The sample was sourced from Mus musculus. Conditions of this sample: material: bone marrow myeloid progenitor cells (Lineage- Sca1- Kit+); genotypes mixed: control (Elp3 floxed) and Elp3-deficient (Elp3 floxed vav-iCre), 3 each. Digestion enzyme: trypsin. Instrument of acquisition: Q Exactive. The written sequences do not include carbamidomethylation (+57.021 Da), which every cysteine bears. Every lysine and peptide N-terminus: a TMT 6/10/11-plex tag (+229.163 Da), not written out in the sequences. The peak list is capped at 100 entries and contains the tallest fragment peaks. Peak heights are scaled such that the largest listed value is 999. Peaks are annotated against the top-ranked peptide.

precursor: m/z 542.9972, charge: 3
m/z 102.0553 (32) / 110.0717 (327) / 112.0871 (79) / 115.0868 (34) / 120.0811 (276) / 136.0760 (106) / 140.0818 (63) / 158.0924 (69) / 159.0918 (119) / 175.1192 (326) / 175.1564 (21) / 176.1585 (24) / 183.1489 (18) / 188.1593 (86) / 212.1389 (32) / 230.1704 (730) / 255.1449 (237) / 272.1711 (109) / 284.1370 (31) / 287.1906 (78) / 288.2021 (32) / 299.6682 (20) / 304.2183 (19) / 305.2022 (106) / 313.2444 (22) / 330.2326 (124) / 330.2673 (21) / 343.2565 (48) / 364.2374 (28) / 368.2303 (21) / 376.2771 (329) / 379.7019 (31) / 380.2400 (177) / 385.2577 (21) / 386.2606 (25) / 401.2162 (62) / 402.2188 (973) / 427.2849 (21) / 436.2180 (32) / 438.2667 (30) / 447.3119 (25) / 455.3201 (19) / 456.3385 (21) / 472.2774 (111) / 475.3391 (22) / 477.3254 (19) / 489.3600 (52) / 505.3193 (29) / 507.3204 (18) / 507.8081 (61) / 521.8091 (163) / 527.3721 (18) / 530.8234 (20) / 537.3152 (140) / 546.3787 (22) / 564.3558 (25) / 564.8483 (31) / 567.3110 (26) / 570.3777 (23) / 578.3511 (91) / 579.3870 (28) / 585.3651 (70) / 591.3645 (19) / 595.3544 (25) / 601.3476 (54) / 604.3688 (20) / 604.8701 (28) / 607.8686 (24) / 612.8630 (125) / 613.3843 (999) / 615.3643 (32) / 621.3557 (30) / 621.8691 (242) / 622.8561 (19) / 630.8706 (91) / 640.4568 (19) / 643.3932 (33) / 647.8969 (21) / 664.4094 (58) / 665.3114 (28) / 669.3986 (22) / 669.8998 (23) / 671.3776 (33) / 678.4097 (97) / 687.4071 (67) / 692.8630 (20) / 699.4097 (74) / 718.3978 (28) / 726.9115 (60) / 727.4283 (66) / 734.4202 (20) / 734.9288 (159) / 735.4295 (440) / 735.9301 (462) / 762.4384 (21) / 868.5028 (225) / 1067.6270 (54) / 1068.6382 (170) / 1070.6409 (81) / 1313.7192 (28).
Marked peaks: 175.1192 = y1 +R; 272.1711 = y2 +P; 385.2577 = y3 +L; 585.3651 = y5 +IS; 868.5028 = y7 +PW; 613.3843 = y8^2 +K; 287.1906 = b1 +G; 402.2188 = b2 +N(deam); 380.2400 = b3^2 +K; 521.8091 = b5^2 +PW; 578.3511 = b6^2 +I; 621.8691 = b7^2 +S; 678.4097 = b8^2 +L; 158.0924 = y1-17; 255.1449 = y2-17; 368.2303 = y3-17; 604.8701 = y8-17^2; 612.8630 = b7-18^2; 669.3986 = b8-18^2; 669.8998 = b8-17^2; 537.3152 = p-17^3; 284.1370 = int(PW); 455.3201 = int(KP); 112.0871 = imm. R-17; 159.0918 = imm. W; 230.1704 = intact tag
Best candidate: GN(deam)KPWISLPR, 0.99
Precursor mass error: +2.4 ppm | Intensity explained: 52% | Order not shown by the fragments: P4-W5